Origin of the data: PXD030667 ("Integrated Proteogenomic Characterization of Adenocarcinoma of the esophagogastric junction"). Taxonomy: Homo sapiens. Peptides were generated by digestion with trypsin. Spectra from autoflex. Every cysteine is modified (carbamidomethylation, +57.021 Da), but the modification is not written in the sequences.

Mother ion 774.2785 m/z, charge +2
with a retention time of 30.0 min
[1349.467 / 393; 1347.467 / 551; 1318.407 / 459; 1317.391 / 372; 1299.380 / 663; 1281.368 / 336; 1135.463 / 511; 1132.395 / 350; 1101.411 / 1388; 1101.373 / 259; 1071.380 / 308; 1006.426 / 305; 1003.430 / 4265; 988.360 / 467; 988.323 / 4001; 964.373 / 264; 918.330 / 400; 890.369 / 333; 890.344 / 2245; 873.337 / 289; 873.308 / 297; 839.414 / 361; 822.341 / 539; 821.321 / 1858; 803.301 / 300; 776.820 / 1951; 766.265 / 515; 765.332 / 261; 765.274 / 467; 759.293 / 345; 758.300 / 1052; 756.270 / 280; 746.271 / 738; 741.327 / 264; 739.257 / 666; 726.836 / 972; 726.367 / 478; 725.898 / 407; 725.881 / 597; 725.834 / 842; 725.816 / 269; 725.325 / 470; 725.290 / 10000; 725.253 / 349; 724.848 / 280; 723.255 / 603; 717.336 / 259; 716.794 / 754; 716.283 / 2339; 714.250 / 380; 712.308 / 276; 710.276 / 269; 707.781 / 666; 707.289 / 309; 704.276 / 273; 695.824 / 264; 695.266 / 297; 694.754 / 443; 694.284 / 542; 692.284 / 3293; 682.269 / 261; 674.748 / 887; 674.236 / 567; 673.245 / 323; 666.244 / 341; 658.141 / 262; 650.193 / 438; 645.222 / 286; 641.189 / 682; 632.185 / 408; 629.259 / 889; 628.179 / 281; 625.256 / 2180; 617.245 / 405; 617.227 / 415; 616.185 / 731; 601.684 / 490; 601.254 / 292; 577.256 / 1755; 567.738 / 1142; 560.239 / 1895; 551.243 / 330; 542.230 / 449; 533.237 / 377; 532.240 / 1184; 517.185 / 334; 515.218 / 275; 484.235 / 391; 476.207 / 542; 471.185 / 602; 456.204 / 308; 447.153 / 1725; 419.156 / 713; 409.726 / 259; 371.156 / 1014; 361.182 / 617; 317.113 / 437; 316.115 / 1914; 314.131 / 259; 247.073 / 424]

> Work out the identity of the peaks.
247.07 [int DM], 316.12 [b3], 361.18 [y3], 419.16 [a4], 447.15 [b4], 476.21 [y4], 532.24 [a5], 542.23 [b5-H2O], 560.24 [b5], 567.74 [y10-H3PO4^2], 577.26 [y5], 625.26 [y11-H3PO4^2], 629.26 [b6-H3PO4], 674.24 [y11^2], 692.28 [y6], 725.29 [precursor-H3PO4^2], 758.30 [b7-H3PO4], 765.27 [precursor-H2O^2], 803.30 [y7-H2O], 821.32 [y7], 873.34 [b8-H3PO4], 890.34 [y8-H3PO4], 988.32 [y8], 1003.43 [y9-H3PO4], 1101.41 [y9], 1347.47 [y11]

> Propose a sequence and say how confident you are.
AEDMLS(+79.97)EDTDADR - 99%

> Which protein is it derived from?
Serine/threonine-protein kinase WNK2 (WNK2, Q9Y3S1), residues 1257 to 1269.

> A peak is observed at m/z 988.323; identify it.
The annotation at m/z 988.323 is y8, which stands for the last 8 residues (SEDTDADR), charge 1+.